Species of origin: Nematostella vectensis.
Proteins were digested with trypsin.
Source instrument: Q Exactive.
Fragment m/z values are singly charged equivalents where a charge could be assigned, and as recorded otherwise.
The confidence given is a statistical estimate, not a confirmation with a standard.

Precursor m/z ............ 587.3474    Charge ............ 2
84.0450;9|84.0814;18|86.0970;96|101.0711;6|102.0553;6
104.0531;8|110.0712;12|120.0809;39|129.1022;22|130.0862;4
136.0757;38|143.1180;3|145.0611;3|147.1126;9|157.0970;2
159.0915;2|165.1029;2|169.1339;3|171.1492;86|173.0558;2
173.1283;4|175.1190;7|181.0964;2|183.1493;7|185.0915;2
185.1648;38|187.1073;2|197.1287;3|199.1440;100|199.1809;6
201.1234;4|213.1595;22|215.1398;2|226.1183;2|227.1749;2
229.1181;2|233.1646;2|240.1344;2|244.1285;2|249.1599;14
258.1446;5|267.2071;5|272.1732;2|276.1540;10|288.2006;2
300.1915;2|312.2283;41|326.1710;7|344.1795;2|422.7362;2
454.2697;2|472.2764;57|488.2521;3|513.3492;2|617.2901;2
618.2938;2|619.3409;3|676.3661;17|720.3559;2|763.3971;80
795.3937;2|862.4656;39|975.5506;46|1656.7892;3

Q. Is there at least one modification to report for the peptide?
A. No.

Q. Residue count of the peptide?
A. 11 residues long.

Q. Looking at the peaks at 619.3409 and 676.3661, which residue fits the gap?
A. With a residue mass of 57.0215, glycine (G) matches the gap of 57.0252.

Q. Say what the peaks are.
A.
mz,ion
147.1126,y1
276.1540,y2
472.2764,y4
619.3409,y5
676.3661,y6
763.3971,y7
862.4656,y8
975.5506,y9
199.1440,b2
312.2283,b3
129.1022,y1-H2O
130.0862,y1-NH3
258.1446,y2-H2O
454.2697,y4-H2O
422.7362,y8-H2O++
171.1492,a2
145.0611,int SG
169.1339,int PV-CO
185.1648,int VL-CO
187.1073,int VS
197.1287,int PV
201.1234,int VE-CO
213.1595,int VL
226.1183,int VSG-H2O
229.1181,int VE
244.1285,int VSG
300.1915,int LVS
326.1710,int PVE
84.0450,immonium E-H2O
84.0814,immonium K-NH3
86.0970,immonium L/I
102.0553,immonium E
120.0809,immonium F

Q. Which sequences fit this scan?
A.
#1 VVLVSGFPVEK [0.99]